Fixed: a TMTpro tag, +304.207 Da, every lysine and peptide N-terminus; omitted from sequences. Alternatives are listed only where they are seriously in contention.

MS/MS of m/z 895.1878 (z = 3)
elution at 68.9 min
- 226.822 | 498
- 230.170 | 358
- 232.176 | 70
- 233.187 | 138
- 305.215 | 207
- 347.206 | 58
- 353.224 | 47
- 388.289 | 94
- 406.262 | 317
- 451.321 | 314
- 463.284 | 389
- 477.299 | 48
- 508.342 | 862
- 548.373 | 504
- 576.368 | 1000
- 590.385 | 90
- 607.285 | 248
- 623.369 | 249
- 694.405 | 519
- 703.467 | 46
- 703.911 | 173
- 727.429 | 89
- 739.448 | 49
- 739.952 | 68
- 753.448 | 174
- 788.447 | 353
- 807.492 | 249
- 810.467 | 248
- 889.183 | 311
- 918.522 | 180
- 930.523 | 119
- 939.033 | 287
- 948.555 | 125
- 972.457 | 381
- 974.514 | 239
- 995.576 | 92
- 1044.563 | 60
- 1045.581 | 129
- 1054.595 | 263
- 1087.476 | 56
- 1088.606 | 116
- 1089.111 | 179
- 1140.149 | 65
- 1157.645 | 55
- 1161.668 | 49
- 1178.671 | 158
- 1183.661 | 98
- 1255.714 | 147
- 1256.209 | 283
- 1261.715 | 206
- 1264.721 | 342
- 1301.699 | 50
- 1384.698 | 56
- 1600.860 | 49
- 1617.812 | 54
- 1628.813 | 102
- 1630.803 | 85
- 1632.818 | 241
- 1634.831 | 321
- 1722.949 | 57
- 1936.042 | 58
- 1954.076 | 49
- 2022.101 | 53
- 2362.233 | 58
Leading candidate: no reliable match

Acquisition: Peptides were produced with trypsin as the protease. The peptides were measured on Orbitrap Fusion Lumos.